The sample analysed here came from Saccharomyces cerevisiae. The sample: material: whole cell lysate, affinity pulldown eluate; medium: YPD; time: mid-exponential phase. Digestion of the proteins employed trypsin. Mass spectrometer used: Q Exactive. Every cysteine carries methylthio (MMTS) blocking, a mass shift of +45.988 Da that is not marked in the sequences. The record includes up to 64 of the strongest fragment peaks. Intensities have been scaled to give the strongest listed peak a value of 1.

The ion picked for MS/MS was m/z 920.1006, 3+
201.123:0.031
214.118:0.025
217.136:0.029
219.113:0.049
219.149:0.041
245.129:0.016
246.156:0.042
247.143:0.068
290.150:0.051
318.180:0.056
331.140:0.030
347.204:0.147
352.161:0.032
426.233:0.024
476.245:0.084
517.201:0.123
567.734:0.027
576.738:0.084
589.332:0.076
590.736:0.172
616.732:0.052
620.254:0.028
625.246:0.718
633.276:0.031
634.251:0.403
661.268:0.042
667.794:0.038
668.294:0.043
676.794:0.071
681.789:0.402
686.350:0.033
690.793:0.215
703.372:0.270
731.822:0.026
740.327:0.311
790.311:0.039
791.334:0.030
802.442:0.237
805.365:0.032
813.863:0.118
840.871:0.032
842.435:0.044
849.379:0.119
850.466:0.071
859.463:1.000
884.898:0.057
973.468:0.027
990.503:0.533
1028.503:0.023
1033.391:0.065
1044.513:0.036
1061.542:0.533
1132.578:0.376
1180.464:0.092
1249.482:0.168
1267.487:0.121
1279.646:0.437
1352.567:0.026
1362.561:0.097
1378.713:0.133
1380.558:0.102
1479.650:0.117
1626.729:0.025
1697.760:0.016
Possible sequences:
1. DVHDGHEENFSIVFAAMGVNLETAR: 0.99
Modified residues: none; Theoretical neutral mass: 2757.2817 Da; Organism: Saccharomyces cerevisiae
Peak identities:
201.123:0.031 [internal SI]
214.118:0.025 [internal VN]
217.136:0.029 [?]
219.113:0.049 [internal FA]
219.149:0.041 [internal VF-28]
245.129:0.016 [?]
246.156:0.042 [y2]
247.143:0.068 [internal VF]
290.150:0.051 [internal FAA]
318.180:0.056 [internal VFA]
331.140:0.030 [b6^2+]
347.204:0.147 [y3]
352.161:0.032 [b3]
426.233:0.024 [?]
476.245:0.084 [y4]
517.201:0.123 [b9^2+]
567.734:0.027 [?]
576.738:0.084 [?]
589.332:0.076 [y5]
590.736:0.172 [b10^2+]
616.732:0.052 [?]
620.254:0.028 [?]
625.246:0.718 [b11-18^2+]
633.276:0.031 [a6]
634.251:0.403 [b11^2+]
661.268:0.042 [b6]
667.794:0.038 [?]
668.294:0.043 [?]
676.794:0.071 [?]
681.789:0.402 [b12-18^2+]
686.350:0.033 [y6-17]
690.793:0.215 [b12^2+]
703.372:0.270 [y6]
731.822:0.026 [?]
740.327:0.311 [b13^2+]
790.311:0.039 [b7]
791.334:0.030 [?]
802.442:0.237 [y7]
805.365:0.032 [?]
813.863:0.118 [b14^2+]
840.871:0.032 [b15-17^2+]
842.435:0.044 [y8-17]
849.379:0.119 [b15^2+]
850.466:0.071 [?]
859.463:1.000 [y8]
884.898:0.057 [b16^2+]
973.468:0.027 [y9-17]
990.503:0.533 [y9]
1028.503:0.023 [?]
1033.391:0.065 [b9]
1044.513:0.036 [y10-17]
1061.542:0.533 [y10]
1132.578:0.376 [y11]
1180.464:0.092 [b10]
1249.482:0.168 [b11-18]
1267.487:0.121 [b11]
1279.646:0.437 [y12]
1352.567:0.026 [?]
1362.561:0.097 [b12-18]
1378.713:0.133 [y13]
1380.558:0.102 [?]
1479.650:0.117 [b13]
1626.729:0.025 [b14]
1697.760:0.016 [b15]